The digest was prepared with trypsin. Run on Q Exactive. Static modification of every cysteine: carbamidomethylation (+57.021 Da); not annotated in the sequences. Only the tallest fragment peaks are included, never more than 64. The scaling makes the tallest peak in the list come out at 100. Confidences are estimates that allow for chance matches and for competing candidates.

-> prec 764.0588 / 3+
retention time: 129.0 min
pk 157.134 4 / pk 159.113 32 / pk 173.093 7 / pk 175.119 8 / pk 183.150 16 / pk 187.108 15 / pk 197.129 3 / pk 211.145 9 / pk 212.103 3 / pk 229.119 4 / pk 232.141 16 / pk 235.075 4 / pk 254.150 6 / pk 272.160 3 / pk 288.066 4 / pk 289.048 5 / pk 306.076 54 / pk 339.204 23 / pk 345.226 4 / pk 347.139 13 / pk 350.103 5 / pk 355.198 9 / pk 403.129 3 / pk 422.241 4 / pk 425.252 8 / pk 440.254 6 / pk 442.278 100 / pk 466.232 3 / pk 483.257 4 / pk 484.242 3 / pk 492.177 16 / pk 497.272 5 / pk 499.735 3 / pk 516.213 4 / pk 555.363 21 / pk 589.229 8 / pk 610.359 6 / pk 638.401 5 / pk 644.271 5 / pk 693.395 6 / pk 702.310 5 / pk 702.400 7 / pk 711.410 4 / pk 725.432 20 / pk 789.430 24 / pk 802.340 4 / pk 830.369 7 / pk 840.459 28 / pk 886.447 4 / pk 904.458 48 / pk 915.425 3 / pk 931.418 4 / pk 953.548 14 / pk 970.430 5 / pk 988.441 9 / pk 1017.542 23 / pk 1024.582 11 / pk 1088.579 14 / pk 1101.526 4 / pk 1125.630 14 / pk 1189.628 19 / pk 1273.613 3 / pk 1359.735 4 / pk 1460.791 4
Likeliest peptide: SVCEP(ox)IQTGITAIDSM(ox)IPIGR
Confidence: 40%
Lower-ranked matches: none in contention
Fragment assignments: a2 at 159.113 | internal-TA at 173.093 | y1 at 175.119 | internal-IP-CO at 183.150 | b2 at 187.108 | internal-IP at 211.145 | internal-ID at 229.119 | y2 at 232.141 | internal-SM(ox) at 235.075 | internal-TGI-H2O at 254.150 | internal-TGI at 272.160 | y3 at 345.226 | b3 at 347.139 | internal-DSM(ox) at 350.103 | internal-P(ox)IQ at 355.198 | internal-CEP(ox) at 403.129 | y4-NH3 at 425.252 | y4 at 442.278 | internal-EP(ox)IQ at 484.242 | internal-CEP(ox)I at 516.213 | y5 at 555.363 | b5 at 589.229 | y6-CH4SO at 638.401 | b6 at 702.310 | y6 at 702.400 | y7-CH4SO at 725.432 | y7 at 789.430 | b7 at 830.369 | y8-CH4SO at 840.459 | y8-H2O at 886.447 | y8 at 904.458 | b8 at 931.418 | y9-CH4SO at 953.548 | b9-H2O at 970.430 | b9 at 988.441 | y9 at 1017.542 | y10-CH4SO at 1024.582 | y10 at 1088.579 | b10 at 1101.526 | y11-CH4SO at 1125.630 | y11 at 1189.628 | b12 at 1273.613 | y13 at 1359.735 | y14 at 1460.791